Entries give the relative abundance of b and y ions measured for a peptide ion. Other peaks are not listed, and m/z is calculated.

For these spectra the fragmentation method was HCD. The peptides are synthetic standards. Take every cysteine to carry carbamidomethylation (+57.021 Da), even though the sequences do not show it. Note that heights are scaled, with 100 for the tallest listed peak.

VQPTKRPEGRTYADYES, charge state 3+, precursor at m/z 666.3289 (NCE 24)
106.050 2 y1
228.134 30 b2
800.416 2 b14 2+
881.947 2 b15 2+
885.426 100 y15 2+
946.469 5 b16 2+

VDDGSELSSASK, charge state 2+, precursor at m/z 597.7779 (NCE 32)
147.113 7 y1
215.103 46 b2
234.145 15 y2
305.182 11 y3
330.130 17 b3
387.151 2 b4
392.214 21 y4
479.246 45 y5
548.244 4 y11 2+
592.330 42 y6
603.226 2 b6
716.310 1 b7
721.373 29 y7
808.405 28 y8
865.426 55 y9
980.453 80 y10
1095.480 100 y11

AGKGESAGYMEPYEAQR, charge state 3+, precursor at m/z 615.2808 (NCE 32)
175.119 6 y1
257.161 1 b3
303.178 3 y2
333.664 1 y5 2+
374.215 11 y3
382.190 39 y6 2+
443.225 2 b5
503.257 17 y4
530.257 4 b6
601.294 4 b7
658.315 16 b8
666.321 23 y5
763.373 100 y6
821.379 30 b9
892.416 15 y7
952.419 10 b10
1023.456 7 y8
1081.462 6 b11

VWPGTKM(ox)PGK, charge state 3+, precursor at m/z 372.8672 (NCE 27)
147.113 5 y1
204.134 2 y2
286.155 16 b2
301.187 11 y3
367.697 5 y7 2+
416.223 100 y8 2+
448.222 3 y4
509.263 8 y9 2+
576.317 3 y5
677.365 5 y6
734.387 16 y7
831.439 2 y8

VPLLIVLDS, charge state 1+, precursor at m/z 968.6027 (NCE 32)
197.128 11 b2
310.213 34 b3
334.161 3 y3
423.297 77 b4
536.381 100 b5
546.313 1 y5
635.449 35 b6
748.533 5 b7
863.560 6 b8
869.534 2 y8